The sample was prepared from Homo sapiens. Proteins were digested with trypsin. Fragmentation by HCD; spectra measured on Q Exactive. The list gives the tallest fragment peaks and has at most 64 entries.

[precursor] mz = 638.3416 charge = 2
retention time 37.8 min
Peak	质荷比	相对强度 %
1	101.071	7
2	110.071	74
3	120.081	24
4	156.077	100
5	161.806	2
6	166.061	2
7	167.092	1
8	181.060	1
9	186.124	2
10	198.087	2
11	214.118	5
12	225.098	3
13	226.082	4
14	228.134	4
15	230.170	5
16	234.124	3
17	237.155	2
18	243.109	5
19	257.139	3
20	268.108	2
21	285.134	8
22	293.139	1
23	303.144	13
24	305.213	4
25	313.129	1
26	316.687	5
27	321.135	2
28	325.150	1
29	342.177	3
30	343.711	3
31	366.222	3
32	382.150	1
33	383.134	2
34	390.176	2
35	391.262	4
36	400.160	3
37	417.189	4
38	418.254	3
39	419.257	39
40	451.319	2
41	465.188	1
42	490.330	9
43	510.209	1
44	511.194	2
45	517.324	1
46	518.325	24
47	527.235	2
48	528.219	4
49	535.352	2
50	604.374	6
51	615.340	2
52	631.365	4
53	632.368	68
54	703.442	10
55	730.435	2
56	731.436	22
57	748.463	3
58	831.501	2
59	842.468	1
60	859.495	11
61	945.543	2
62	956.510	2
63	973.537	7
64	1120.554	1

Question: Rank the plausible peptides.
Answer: (+304.21)-NVNVQNFH
Match confidence: 99%

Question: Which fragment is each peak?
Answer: 101.071 Imm-Q, 110.071 Imm-H, 120.081 Imm-F, 156.077 y1+, 186.124 internal VN-CO, 214.118 internal VN, 228.134 internal VQ, 243.109 internal QN, 285.134 y2-H2O+, 303.144 y2+, 305.213 cleaved tag, 342.177 internal NVQ, 390.176 internal QNF, 391.262 a1+, 400.160 y3-NH3+, 417.189 y3+, 419.257 b1+, 490.330 a2+, 518.325 b2+, 527.235 y4-H2O+, 528.219 y4-NH3+, 604.374 a3+, 615.340 b3-NH3+, 632.368 b3+, 703.442 a4+, 731.436 b4+, 831.501 a5+, 842.468 b5-NH3+, 859.495 b5+, 945.543 a6+, 956.510 b6-NH3+, 973.537 b6+

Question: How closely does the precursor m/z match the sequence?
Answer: Error in ppm: -0.5 (calculated m/z 638.3419).